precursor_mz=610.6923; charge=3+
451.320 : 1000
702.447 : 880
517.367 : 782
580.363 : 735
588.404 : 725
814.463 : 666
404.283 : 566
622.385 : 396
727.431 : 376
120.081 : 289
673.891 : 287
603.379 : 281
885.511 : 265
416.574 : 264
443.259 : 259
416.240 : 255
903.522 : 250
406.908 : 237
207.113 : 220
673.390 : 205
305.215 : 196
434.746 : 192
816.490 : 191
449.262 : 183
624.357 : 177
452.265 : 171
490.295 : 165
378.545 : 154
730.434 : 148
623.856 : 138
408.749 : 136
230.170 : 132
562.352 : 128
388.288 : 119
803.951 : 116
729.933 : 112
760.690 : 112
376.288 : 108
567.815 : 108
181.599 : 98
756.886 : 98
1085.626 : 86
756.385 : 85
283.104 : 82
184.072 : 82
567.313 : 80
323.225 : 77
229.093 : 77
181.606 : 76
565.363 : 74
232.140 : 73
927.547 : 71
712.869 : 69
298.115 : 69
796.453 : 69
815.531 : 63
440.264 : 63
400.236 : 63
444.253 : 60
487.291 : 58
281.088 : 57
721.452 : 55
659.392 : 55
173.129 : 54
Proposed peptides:
  (tmtpro)-VLANNSLSFEK(tmtpro), firm, 99%
Calculated monoisotopic mass: 1829.0544 Da
Explained intensity: 55%
Cleavages seen: 10 of 10
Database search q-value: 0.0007
Neutral mass: 1829.055 Da
Residues whose order the peaks leave open: none
Matched peaks: 451.320 -> y1 | 580.363 -> y2 | 727.431 -> y3 | 814.463 -> y4 | 927.547 -> y5 | 404.283 -> b1 | 517.367 -> b2 | 588.404 -> b3 | 702.447 -> b4 | 816.490 -> b5 | 903.522 -> b6 | 562.352 -> y2-H2O | 796.453 -> y4-H2O | 885.511 -> b6-H2O | 1085.626 -> b8-H2O | 376.288 -> a1 | 229.093 -> NN internal | 120.081 -> Imm-F | 305.215 -> cleaved tag

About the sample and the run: The material is from Mus musculus. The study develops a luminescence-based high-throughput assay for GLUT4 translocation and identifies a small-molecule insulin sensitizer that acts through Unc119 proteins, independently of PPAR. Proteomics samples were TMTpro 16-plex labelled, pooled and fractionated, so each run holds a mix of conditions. Experimental condition: multiplex: pooled TMTpro-16plex channels of mixed experimental conditions. The protease here was trypsin. MS2 spectra: HCD, acquired on Orbitrap Eclipse.